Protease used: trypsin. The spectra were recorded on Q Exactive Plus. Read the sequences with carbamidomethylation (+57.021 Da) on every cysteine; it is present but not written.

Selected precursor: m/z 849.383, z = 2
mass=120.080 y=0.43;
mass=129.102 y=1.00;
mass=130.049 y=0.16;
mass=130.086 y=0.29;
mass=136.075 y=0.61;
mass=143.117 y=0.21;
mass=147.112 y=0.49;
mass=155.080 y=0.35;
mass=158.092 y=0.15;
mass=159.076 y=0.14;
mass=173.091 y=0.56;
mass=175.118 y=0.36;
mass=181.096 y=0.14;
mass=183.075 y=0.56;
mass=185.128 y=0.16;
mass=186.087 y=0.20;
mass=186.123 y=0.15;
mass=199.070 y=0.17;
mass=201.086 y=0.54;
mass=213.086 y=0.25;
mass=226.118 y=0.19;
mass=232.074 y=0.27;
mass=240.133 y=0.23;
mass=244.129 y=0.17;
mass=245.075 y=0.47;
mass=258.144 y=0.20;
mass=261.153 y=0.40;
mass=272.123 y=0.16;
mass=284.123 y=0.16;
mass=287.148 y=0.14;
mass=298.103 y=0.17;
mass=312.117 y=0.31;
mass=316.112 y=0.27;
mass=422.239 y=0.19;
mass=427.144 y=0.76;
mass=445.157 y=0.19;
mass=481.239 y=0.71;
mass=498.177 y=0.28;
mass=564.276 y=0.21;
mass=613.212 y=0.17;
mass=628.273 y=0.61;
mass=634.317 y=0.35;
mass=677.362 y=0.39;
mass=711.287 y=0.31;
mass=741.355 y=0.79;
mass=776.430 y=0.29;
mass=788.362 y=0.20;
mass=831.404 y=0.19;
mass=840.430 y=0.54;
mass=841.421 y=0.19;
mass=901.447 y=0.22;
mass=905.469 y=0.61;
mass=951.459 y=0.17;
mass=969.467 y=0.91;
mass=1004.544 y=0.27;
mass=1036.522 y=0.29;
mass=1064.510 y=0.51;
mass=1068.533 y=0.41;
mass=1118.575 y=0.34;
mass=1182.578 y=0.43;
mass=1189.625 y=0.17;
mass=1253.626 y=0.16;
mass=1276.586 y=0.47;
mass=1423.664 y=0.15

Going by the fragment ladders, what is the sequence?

The precursor m/z of 849.383 at charge 2+ translates to a neutral mass of 1696.751 Da.

y series, C-terminal residue first, counted from water plus a proton (19.018):
y1 147.112: +128.094 = K
y2 261.153: +114.041 = N
y4 481.239: +220.086 = possibly G + Y
y5 628.273: +147.034 = M(+15.99)
y6 741.355: +113.082 = L/I
y7 840.430: +99.075 = V
y8 969.467: +129.037 = E
y9 1068.533: +99.066 = V
y10 1182.578: +114.045 = N
y11 1253.626: +71.048 = A
Whole peptide (MH+) minus the last y ion: 444.13 = an open gap

b series, read from the N-terminus, starting from a proton (1.007):
b2 201.086: +200.079 = possibly A + E
b4 445.157: +244.071 = possibly D + E, or M(+15.99) + P

That gives <gap 200.079><gap 244.071>ANVEVLM[Oxidation]<gap 220.086>NK; these steps do not settle the rest. L is written for L/I.

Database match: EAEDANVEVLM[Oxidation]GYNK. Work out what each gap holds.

Gap 200.079 -> EA (200.080)
Gap 244.071 -> ED (244.070)
Gap 220.086 -> GY (220.085)
Calculated mass 1696.761 Da; observed 1696.751 Da.

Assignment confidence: high, 90%
Peak labels: 129.102 (y1-H2O), 969.467 (y8), 741.355 (y6), 427.144 (b4-H2O), 481.239 (y4), 905.469 (y8-CH4SO), 136.075 (imm(Y)), 628.273 (y5), 183.075 (b2-H2O), 173.091 (a2), 840.430 (y7), 201.086 (b2), 147.112 (y1), 245.075 (int. ED), 1182.578 (y10), 1068.533 (y9), 261.153 (y2), 677.362 (y6-CH4SO), 1118.575 (y10-CH4SO), 312.117 (b3-H2O), 711.287 (b7-H2O), 130.086 (y1-NH3), 776.430 (y7-CH4SO), 498.177 (b5-H2O), 1004.544 (y9-CH4SO), 316.112 (int. AED), 564.276 (y5-CH4SO), 186.087 (int. AN), 445.157 (b4), 298.103 (int. AED-H2O), 951.459 (y8-H2O), 613.212 (b6-NH3), 244.129 (y2-NH3), 1253.626 (y11), 158.092 (int. AN-CO)